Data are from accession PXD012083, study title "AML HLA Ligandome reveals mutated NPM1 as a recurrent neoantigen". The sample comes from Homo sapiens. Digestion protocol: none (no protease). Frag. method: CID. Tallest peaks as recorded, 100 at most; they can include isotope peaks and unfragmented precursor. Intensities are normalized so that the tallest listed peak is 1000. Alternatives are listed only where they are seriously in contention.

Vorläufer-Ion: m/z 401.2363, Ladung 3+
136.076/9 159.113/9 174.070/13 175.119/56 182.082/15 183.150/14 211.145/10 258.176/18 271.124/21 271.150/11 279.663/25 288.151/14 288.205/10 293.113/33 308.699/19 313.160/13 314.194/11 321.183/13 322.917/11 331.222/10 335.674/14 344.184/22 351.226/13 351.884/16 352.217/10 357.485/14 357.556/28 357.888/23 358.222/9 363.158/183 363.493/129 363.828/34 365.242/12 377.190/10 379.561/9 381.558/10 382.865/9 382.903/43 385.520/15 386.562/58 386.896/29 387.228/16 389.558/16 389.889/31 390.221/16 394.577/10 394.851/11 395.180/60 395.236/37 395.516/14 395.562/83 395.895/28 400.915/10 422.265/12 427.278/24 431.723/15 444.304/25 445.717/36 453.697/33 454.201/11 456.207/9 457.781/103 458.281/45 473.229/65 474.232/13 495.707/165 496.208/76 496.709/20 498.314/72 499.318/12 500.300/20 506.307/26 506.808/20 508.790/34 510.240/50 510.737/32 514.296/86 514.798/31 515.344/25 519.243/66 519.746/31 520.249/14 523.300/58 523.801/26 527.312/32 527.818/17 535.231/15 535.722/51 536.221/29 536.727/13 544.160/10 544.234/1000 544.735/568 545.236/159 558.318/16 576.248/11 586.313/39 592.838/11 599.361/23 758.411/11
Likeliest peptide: MRANITAIRR
Conf.: confident, 99%
Alternative assignments: -
Calculated monoisotopic mass: 1200.6873 Da; Precursor mass error: -0.2 ppm; Matched intensity: 23%; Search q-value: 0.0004; Order taken from the database: none
Peaks accounted for: 175.12 is y1+ | 258.18 is y4++ | 271.12 is b2-NH3+ | 288.15 is b2+ | 308.70 is y5++ | 314.19 is y2-NH3+ | 331.22 is y2+ | 335.67 is b6-NH3++ | 344.18 is b6++ | 357.56 is y9+++ | 357.89 is y9+++ isotope | 358.22 is y9+++ 2nd isotope | 365.24 is y6++ | 395.24 is p-H2O+++ | 395.56 is p-NH3+++ | 395.90 is p-NH3+++ isotope | 422.27 is y7++ | 427.28 is y3-NH3+ | 444.30 is y3+ | 456.21 is b4-NH3+ | 457.78 is y8++ | 458.28 is y8++ isotope | 473.23 is b4+ | 474.23 is b4+ isotope | 498.31 is y4-NH3+ | 499.32 is y4-NH3+ isotope | 514.30 is b9++ | 514.80 is b9++ isotope | 515.34 is y4+ | 527.31 is y9-NH3++ | 527.82 is y9-NH3++ isotope | 558.32 is a5+ | 586.31 is b5+ | 599.36 is y5-NH3+ | 758.41 is b7+